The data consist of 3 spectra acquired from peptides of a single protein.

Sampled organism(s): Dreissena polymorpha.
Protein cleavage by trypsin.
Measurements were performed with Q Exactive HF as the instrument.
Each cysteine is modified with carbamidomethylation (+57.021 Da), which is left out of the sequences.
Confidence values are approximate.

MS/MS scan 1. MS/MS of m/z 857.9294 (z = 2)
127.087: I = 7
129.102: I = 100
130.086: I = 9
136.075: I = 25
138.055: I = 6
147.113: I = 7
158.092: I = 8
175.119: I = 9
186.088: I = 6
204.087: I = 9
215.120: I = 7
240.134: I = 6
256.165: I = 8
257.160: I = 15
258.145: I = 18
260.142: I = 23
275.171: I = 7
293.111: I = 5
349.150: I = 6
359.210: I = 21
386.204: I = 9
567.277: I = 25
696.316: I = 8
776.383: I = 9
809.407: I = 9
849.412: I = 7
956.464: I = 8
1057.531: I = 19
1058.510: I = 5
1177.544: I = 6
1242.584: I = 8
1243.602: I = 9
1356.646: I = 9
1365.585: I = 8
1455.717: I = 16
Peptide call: MKVNGQTFLEYEQK
Confidence: high, 99%
Marked peaks: 147.11: y1, 275.17: y2, 567.28: y4, 696.32: y5, 809.41: y6, 956.46: y7, 1057.53: y8, 1242.58: y10, 1356.65: y11, 1455.72: y12, 260.14: b2, 359.21: b3, 129.10: y1-H2O, 130.09: y1-NH3, 257.16: y2-H2O, 258.15: y2-NH3, 386.20: y3-H2O, 849.41: precursor-NH3(2+), 158.09: int. GQ-CO, 186.09: int. GQ, 293.11: int. EY, 136.08: imm Y

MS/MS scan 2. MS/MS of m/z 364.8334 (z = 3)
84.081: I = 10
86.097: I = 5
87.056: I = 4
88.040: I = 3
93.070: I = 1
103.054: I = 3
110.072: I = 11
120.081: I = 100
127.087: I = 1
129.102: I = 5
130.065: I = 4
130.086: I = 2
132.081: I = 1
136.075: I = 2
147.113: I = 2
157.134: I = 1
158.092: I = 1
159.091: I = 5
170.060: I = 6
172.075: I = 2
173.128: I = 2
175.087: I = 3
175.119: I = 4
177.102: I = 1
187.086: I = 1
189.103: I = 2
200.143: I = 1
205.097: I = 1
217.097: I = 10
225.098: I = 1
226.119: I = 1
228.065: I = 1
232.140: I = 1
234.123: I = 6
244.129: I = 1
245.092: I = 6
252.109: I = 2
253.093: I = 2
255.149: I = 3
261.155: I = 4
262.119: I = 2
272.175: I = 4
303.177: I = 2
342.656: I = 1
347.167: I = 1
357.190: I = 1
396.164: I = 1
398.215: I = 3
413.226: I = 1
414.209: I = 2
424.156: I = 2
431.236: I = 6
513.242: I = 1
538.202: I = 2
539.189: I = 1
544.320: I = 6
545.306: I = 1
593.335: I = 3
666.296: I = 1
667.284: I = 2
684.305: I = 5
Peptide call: FNFGNDHNK
Confidence: high, 99%
Marked peaks: 147.11: y1, 261.16: y2, 398.22: y3, 513.24: y4, 684.31: y6, 342.66: y6(2+), 262.12: b2, 129.10: y1-H2O, 130.09: y1-NH3, 244.13: y2-NH3, 666.30: y6-H2O, 667.28: y6-NH3, 245.09: b2-NH3, 234.12: a2, 177.10: int. FG-CO, 205.10: int. FG, 225.10: int. DH-CO, 252.11: int. HN, 253.09: int. DH, 424.16: int. GNDH, 84.08: imm K-NH3, 87.06: imm N, 88.04: imm D, 110.07: imm H, 120.08: imm F

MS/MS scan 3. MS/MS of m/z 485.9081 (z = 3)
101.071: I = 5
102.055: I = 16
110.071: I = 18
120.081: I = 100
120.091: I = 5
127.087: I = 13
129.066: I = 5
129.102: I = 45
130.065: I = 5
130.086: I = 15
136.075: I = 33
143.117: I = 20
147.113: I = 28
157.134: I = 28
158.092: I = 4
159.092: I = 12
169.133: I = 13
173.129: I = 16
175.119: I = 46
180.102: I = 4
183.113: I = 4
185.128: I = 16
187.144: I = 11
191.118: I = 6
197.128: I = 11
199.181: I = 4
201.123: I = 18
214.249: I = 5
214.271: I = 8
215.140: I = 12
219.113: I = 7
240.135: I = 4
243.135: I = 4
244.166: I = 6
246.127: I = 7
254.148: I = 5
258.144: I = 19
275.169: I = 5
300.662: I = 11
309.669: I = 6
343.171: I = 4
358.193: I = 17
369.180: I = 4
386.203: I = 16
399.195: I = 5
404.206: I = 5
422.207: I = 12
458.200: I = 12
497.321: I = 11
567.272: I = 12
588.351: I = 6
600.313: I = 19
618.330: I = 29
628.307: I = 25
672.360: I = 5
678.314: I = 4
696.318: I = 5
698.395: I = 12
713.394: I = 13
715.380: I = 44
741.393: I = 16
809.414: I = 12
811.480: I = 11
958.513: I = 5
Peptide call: VNGQTFLEYEQK
Confidence: high, 99%
Marked peaks: 147.11: y1, 275.17: y2, 404.21: y3, 567.27: y4, 696.32: y5, 809.41: y6, 399.20: b4, 129.10: y1-H2O, 130.09: y1-NH3, 258.14: y2-NH3, 386.20: y3-H2O, 678.31: y5-H2O, 101.07: imm Q, 102.06: imm E, 120.08: imm F, 136.08: imm Y

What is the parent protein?
Galectin (DPMN_087444, A0A9D4KST6).

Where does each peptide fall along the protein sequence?
FNFGNDHNK (60-68), MKVNGQTFLEYEQK (110-123), VNGQTFLEYEQK (112-123).

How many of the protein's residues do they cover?
The coverage comes to 23 of 146 residues, or 16%.